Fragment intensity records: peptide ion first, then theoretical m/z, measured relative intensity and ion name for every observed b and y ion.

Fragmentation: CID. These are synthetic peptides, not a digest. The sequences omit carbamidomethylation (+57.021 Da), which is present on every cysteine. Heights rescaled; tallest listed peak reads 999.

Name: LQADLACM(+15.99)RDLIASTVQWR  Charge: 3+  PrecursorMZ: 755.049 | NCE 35
242.150 43 b2
313.187 24 b3
345.190 2 y5^2+
361.198 41 y2
388.706 3 y6^2+
424.225 6 y7^2+
428.214 31 b4
480.767 25 y8^2+
489.257 123 y3
537.309 6 y9^2+
538.255 7 b9^2+
541.298 30 b5
588.325 225 y4
595.768 133 b10^2+
612.335 24 b6
652.310 425 b11^2+
672.873 49 y11^2+
689.373 138 y5
708.852 589 b12^2+
744.371 238 b13^2+
746.390 102 y12^2+
772.366 30 b7
776.405 318 y6
787.887 68 b14^2+
826.406 136 y13^2+
838.411 56 b15^2+
847.442 579 y7
861.924 206 y14^2+
887.945 66 b16^2+
918.466 149 y15^2+
919.401 54 b8
951.974 91 b17^2+
960.526 199 y8
1011.498 999 y17^2+
1045.014 43 b18^2+
1073.610 23 y9
1188.637 6 y10
1190.529 7 b10
1303.613 24 b11
1344.738 1 y11
1416.697 9 b12
1574.766 1 b14

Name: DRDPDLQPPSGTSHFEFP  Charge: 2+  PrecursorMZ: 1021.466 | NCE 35
387.162 39 b3
484.215 9 b4
539.250 9 y4
553.251 3 y10^2+
561.265 6 b10^2+
599.242 47 b5
601.777 3 y11^2+
676.309 13 y5
712.326 49 b6
722.349 1 y13^2+
752.345 62 b14^2+
763.341 15 y6
825.879 51 b15^2+
828.389 10 y15^2+
840.385 398 b7
864.389 9 y7
890.400 233 b16^2+
937.437 21 b8
963.935 999 b17^2+
963.953 999 y17^2+
1034.490 14 b9
1105.495 16 y10
1121.522 10 b10
1178.544 8 b11
1202.548 273 y11
1279.591 11 b12
1330.606 9 y12
1366.623 3 b13
1443.690 32 y13
1503.682 26 b14
1650.751 4 b15
1655.770 41 y15
1779.793 2 b16

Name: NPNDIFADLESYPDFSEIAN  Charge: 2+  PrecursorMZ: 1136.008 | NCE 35
326.146 4 b3
441.173 66 b4
446.225 23 y4
533.257 39 y5
554.257 165 b5
680.325 65 y6
701.325 168 b6
772.362 220 b7
795.352 23 y7
887.389 477 b8
892.405 999 y8
1000.473 469 b9
1055.468 147 y9
1216.548 47 b11
1271.543 209 y11
1379.611 574 b12
1384.627 133 y12
1476.664 31 b13
1499.654 119 y13
1570.691 95 y14
1591.691 47 b14
1717.759 125 y15
1738.760 81 b15
1825.792 63 b16
1830.843 26 y16
1945.870 5 y17
1954.834 94 b17

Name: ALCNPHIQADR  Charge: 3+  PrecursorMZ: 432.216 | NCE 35
145.577 1 y2^2+
175.119 10 y1
185.128 69 b2
245.124 1 y4^2+
301.666 8 y5^2+
345.159 28 b3
347.160 4 b6^2+
361.183 5 y3
370.196 19 y6^2+
403.703 4 b7^2+
418.722 75 y7^2+
459.202 7 b4
467.732 5 b8^2+
475.744 50 y8^2+
489.242 4 y4
503.250 1 b9^2+
555.759 999 y9^2+
556.255 999 b5
560.764 6 b10^2+
602.326 3 y5
612.301 13 y10^2+
693.314 2 b6
739.385 1 y6
836.437 5 y7

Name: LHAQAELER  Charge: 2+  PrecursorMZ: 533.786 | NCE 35
175.119 19 y1
225.627 1 b4^2+
251.150 478 b2
304.162 44 y2
309.166 1 y5^2+
322.187 132 b3
382.208 1 b7^2+
408.714 2 y7^2+
417.246 53 y3
450.246 48 b4
477.244 417 y8^2+
521.283 37 b5
546.288 48 y4
617.325 110 y5
650.326 41 b6
745.384 208 y6
763.410 18 b7
816.421 999 y7
892.452 37 b8
953.480 2 y8

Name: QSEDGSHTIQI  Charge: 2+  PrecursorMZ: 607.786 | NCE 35
216.098 27 b2
260.160 216 y2
345.140 20 b3
371.144 2 b7^2+
373.245 31 y3
378.206 2 y7^2+
421.667 3 b8^2+
435.719 5 y8^2+
460.167 145 b4
474.292 17 y4
478.209 69 b9^2+
500.241 45 y9^2+
517.189 9 b5
542.239 999 b10^2+
611.351 4 y5
698.383 26 y6
741.280 31 b7
755.405 94 y7
842.328 31 b8
870.432 66 y8
955.412 332 b9
999.474 74 y9
1083.470 14 b10
1086.506 15 y10

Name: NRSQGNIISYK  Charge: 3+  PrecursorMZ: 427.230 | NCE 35
136.079 9 b2^2+
147.113 21 y1
199.108 18 y3^2+
243.625 46 b4^2+
255.650 101 y4^2+
271.151 42 b2
272.135 43 b5^2+
310.176 37 y2
312.192 151 y5^2+
329.157 256 b6^2+
358.183 30 b3
369.213 84 y6^2+
385.699 925 b7^2+
397.208 596 y3
442.241 104 b8^2+
461.753 40 y8^2+
485.757 21 b9^2+
486.242 89 b4
505.269 75 y9^2+
510.292 999 y4
543.263 45 b5
567.289 34 b10^2+
583.320 37 y10^2+
623.376 205 y5
657.306 136 b6
737.419 33 y6
770.390 80 b7
794.441 31 y7
883.474 1 b8
922.499 1 y8
970.506 1 b9
1009.531 1 y9

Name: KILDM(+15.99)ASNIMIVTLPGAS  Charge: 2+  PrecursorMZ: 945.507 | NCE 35
331.161 386 y4
355.270 17 b3
444.245 104 y5
470.297 21 b4
545.293 62 y6
567.288 23 b10^2+
617.333 26 b5
644.361 73 y7
673.365 55 b12^2+
688.370 42 b6
723.888 55 b13^2+
757.445 76 y8
775.402 41 b7
780.430 147 b14^2+
828.957 113 b15^2+
857.468 106 b16^2+
888.486 74 y9
889.445 362 b8
892.986 999 b17^2+
1001.570 24 y10
1002.529 80 b9
1115.613 35 y11
1133.569 59 b10
1202.645 37 y12
1246.653 139 b11
1273.682 31 y13
1345.722 194 b12
1420.717 16 y14
1446.770 180 b13
1535.744 11 y15
1559.854 680 b14
1648.828 45 y16
1656.906 31 b15
1761.912 7 y17